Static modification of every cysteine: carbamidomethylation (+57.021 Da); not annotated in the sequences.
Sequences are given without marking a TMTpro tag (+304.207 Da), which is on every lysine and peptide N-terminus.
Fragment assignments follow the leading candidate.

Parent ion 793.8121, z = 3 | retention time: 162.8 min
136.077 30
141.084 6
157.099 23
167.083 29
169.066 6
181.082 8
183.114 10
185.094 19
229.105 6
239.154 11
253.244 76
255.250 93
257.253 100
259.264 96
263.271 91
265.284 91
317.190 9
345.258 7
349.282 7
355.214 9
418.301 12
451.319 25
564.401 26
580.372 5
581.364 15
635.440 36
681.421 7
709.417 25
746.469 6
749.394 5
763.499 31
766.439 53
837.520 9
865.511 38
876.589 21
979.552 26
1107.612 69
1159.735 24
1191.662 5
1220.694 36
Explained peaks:
y1 +K	451.32
y2 +L	564.40
y3 +A	635.44
y4 +Q	763.50
y5 +I	876.59
y8 +PSV	1159.74
y8++	580.37
b1 +L	418.30
b2 +Y	581.36
b3 +Q	709.42
b4 +G	766.44
b5 +V	865.51
b6 +N	979.55
b7 +Q	1107.61
b8 +L	1220.69
y4-NH3	746.47
a3	681.42
a5	837.52
Imm-Y	136.08
Best match: LYQGVNQLPSVIQALK
Estimated probability: 99%
PTMs: only the fixed ones
Chemical formula: C97[13C]14H185N23[15N]4O29
Monoisotopic mass: 2378.4183 Da
Precursor mass error: -1.6 ppm
Matched intensity: 41%
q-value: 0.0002
Precursor neutral mass: 2378.414 Da
Stretches of unproven order: P9-V11

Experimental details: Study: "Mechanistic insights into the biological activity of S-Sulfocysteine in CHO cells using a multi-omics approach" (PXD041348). Sample: Cricetulus griseus. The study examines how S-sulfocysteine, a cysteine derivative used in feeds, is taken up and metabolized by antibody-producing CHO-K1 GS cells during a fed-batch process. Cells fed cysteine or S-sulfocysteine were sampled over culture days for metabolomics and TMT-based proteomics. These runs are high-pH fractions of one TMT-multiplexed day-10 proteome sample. Conditions of this sample: run type: fraction series; strain: CHO-K1 GS; material: cells; extract: tryptic peptides, high pH reversed-phase fraction; fraction: fraction 4. The peptides come from proteins digested with trypsin. The experiment used timsTOF Pro as its mass spectrometer.